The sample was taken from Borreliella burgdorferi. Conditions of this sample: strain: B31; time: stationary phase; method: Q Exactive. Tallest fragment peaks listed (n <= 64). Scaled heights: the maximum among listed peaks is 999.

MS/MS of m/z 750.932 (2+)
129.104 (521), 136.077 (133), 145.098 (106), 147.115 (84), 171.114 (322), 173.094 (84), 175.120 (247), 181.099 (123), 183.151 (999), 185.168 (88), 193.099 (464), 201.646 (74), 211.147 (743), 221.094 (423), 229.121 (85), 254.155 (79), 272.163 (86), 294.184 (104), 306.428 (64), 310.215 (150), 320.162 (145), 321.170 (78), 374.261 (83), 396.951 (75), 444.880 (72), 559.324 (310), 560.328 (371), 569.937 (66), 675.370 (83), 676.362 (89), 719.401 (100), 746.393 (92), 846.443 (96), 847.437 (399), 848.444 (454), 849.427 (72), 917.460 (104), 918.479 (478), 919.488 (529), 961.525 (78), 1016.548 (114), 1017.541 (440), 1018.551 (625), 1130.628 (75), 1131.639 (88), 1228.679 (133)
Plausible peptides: none found